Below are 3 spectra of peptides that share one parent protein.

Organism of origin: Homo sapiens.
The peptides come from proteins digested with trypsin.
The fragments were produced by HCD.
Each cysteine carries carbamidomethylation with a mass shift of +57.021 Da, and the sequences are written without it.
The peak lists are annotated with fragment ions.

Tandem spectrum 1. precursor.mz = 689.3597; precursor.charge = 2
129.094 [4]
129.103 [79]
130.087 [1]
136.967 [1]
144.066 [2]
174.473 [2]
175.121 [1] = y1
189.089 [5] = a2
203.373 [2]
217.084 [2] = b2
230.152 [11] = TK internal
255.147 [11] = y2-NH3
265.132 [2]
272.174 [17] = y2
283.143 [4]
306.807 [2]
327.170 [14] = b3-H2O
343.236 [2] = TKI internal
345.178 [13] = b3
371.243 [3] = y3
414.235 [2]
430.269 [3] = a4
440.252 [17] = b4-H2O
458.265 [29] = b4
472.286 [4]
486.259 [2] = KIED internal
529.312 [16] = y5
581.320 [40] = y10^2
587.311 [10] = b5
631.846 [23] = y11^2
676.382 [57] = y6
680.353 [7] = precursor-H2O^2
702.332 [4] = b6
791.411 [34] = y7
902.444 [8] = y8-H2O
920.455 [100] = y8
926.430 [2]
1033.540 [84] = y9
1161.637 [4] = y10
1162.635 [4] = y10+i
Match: DTKIEDFGTVPR (very strong)

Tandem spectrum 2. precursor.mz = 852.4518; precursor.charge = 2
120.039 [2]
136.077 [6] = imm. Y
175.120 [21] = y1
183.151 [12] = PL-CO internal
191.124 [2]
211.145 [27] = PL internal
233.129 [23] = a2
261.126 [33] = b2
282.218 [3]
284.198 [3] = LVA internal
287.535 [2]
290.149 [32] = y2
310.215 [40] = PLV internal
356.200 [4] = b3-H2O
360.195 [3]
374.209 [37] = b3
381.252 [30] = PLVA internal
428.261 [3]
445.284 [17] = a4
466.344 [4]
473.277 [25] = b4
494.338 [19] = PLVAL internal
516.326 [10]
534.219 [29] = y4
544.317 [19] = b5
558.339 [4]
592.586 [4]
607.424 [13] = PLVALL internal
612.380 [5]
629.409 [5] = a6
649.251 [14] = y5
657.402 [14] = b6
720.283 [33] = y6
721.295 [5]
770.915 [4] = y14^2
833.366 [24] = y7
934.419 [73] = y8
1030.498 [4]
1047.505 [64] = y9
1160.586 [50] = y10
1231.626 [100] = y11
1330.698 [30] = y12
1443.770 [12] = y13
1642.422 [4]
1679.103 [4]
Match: YPLVALLTLADEDDR (very strong)

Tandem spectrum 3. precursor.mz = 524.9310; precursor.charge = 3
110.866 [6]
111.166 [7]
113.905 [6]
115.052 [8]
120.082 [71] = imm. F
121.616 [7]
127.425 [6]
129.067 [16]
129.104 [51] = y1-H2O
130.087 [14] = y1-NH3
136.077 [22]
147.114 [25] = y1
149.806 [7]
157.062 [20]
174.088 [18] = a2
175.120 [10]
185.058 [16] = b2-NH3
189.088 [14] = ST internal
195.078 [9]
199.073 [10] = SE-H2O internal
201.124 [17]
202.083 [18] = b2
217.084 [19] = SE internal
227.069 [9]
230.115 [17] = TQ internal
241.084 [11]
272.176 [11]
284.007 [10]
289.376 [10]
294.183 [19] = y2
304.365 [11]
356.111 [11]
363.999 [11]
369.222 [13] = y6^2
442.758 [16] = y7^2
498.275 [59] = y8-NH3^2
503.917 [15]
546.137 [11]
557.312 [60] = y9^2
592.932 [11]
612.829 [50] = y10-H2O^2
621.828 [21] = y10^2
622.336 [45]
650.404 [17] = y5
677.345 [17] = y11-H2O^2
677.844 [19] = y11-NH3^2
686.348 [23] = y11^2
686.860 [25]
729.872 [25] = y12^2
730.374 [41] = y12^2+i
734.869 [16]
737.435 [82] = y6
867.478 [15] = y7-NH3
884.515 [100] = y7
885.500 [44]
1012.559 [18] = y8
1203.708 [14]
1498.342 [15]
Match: NSEETQFSTRVFK (very strong)

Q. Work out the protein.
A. Cell growth regulator with RING finger domain protein 1 (CGRRF1, Q99675).

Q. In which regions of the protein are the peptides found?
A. NSEETQFSTRVFK (46-58), DTKIEDFGTVPR (157-168), YPLVALLTLADEDDR (171-185).

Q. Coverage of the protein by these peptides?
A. 12% coverage, from 40 of 332 residues.